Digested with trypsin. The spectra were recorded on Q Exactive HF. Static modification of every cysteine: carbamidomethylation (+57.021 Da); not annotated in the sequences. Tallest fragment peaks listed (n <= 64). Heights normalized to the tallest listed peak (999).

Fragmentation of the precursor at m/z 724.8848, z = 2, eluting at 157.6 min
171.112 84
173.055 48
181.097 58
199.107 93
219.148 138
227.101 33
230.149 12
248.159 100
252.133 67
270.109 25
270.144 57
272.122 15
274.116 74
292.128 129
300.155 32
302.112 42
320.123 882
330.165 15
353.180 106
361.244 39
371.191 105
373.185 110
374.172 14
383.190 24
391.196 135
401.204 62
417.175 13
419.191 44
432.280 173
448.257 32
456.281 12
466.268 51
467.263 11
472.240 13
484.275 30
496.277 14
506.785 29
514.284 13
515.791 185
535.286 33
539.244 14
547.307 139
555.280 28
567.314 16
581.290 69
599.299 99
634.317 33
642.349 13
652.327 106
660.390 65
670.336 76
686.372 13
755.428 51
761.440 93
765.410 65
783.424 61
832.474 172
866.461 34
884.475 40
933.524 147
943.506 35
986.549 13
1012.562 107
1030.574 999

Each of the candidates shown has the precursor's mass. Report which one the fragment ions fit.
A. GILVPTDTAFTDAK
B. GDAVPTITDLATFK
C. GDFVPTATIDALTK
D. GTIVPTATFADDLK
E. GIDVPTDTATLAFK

Answer: C (GDFVPTATIDALTK). A count of matched b and y ions gives 3 for A, 2 for B, 14 for C, 0 for D and 2 for E.

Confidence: very strong
Peak labels: 1030.574 y10, 320.123 b3, 515.791 y10^2+, 432.280 y4, 832.474 y8, 933.524 y9, 547.307 y5, 391.196 a4, 292.128 a3, 1012.562 y10-H2O, 371.191 internal PTAT, 248.159 y2, 599.299 internal PTATID, 761.440 y7, 199.107 internal PT, 171.112 internal PT-CO, 252.133 internal PTA-H2O, 660.390 y6, 401.204 internal ATID, 181.097 internal PT-H2O, 270.144 internal PTA, 173.055 b2, 419.191 b4, 302.112 b3-H2O, 361.244 y3, 300.155 internal IDA, 484.275 internal PTATI, 506.785 y10-H2O^2+, 330.165 internal TID, 230.149 y2-H2O, 467.263 y9^2+